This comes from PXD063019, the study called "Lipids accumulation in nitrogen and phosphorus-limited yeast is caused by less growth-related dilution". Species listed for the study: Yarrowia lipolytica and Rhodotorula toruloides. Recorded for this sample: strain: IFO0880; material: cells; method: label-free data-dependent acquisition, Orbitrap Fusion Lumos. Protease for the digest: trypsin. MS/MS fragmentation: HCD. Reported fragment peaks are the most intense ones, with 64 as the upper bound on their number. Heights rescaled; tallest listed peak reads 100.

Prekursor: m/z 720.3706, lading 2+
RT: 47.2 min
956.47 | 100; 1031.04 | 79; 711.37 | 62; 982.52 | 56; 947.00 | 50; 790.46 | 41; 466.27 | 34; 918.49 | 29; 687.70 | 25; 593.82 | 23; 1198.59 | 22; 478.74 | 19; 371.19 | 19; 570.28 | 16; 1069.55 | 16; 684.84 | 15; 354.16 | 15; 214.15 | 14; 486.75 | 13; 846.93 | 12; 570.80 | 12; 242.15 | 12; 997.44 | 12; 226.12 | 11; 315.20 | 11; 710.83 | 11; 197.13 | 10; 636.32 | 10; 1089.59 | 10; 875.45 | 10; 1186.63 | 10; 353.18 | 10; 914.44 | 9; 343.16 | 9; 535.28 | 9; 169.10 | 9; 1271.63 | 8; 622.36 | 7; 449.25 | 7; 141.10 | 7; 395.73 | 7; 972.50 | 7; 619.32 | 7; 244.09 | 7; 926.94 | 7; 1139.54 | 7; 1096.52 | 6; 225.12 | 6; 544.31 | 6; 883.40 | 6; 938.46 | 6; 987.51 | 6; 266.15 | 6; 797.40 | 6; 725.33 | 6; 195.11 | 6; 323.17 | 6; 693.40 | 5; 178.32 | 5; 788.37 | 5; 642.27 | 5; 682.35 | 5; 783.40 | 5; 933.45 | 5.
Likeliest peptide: QLELPAEDGATPAK - fairly confident, 90%
Modifications: none | Chemical formula: C62H102N16O23 | Precursor mass error: -2.6 ppm | Bond coverage: 6 of 13
Annotated peaks: y3 315.20; y6 544.31; y8 788.37; y10 956.47; y10++ 478.74; y11 1069.55; y11++ 535.28; y12 1198.59; b2 242.15; b3 371.19; y10-H2O 938.46; b2-NH3 225.12; b3-H2O 353.18; b3-NH3 354.16; a2 214.15; prec-H2O++ 711.37; int DGA 244.09